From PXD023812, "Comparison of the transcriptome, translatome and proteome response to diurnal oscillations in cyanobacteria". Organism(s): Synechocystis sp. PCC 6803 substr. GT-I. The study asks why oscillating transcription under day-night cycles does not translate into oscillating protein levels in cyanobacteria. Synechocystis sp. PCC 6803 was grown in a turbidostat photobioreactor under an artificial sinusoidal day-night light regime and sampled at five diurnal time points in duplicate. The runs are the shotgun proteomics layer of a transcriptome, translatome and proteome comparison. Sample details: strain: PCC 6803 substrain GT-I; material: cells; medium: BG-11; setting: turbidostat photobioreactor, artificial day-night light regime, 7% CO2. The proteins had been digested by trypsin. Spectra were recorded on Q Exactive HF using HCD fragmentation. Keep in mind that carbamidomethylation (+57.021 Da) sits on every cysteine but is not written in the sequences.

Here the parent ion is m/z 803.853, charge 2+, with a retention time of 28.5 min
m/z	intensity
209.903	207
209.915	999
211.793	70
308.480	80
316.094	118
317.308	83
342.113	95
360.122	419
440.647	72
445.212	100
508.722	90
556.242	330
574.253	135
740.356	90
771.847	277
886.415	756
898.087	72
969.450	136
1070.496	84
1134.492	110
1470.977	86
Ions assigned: [(886.415, "y7"), (1134.492, "y9"), (360.122, "b3"), (574.253, "b5"), (969.450, "y8-CH4SO"), (508.722, "y8-NH3²⁺"), (1070.496, "y9-CH4SO"), (342.113, "b3-H2O"), (556.242, "b5-H2O")]
Top hit: [-17.0265]-QTM[+15.9949]ITM[+15.9949]PAENHYR, probability 90%
Formula: C67H103N19O23S2; Matched intensity: 49%; Backbone bonds with an ion: 4 of 12; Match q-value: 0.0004; Protein's organism: Synechocystis sp.; Residues whose order the peaks leave open: Q1-M3, P7-R13